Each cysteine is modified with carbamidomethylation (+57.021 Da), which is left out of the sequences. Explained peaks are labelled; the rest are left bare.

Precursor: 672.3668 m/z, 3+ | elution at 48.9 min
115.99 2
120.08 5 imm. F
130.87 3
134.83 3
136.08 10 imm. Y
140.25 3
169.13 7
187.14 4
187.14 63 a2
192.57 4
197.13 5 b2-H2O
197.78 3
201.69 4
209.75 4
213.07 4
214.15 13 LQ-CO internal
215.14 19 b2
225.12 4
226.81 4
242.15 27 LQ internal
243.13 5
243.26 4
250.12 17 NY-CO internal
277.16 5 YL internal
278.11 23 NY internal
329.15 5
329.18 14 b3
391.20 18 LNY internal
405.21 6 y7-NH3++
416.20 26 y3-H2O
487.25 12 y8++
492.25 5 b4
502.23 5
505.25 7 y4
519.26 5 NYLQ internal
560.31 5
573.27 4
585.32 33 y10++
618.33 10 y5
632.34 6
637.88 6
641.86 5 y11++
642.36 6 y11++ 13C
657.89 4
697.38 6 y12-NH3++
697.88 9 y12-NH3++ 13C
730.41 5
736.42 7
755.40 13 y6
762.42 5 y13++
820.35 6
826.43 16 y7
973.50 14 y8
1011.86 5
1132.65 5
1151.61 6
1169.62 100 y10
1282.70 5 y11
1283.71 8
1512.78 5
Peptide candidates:
1. TLNYLQIPVFAHLAW[Oxidation]GR (confidence 0.70)
2. another sequence or form (confidence 0.30)
Neutral mass: 2014.079 Da

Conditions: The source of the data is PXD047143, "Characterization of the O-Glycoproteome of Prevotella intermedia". In terms of species, the sample is from Prevotella intermedia ATCC 25611 = DSM 20706. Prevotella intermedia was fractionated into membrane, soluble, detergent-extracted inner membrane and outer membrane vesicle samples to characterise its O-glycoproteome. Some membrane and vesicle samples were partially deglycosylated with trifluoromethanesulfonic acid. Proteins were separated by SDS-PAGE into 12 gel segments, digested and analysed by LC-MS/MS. Conditions of this sample: strain: ATCC 25611. Peptides were generated by digestion with trypsin. Instrument | Orbitrap Fusion Lumos.